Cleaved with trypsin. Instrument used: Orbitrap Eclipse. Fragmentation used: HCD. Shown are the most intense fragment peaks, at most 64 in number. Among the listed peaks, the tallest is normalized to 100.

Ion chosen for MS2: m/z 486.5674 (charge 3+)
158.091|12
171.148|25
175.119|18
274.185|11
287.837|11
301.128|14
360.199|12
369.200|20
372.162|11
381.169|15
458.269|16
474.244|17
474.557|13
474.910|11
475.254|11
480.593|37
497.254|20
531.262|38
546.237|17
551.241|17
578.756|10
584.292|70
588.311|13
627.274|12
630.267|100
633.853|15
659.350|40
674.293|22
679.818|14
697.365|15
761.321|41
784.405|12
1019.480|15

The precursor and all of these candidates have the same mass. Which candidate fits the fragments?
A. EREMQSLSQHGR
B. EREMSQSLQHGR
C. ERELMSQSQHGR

The answer is EREMQSLSQHGR, option A. b and y ions that find a matching peak: 10 for A, 7 for B and 4 for C.

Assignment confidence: 0.99
Annotated peaks:
158.091 → y1-NH3
175.119 → y1
369.200 → y3
372.162 → b6-H2O(2+)
381.169 → b6(2+)
497.254 → y4
546.237 → b4
584.292 → y5
674.293 → b5
697.365 → y6
761.321 → b6
784.405 → y7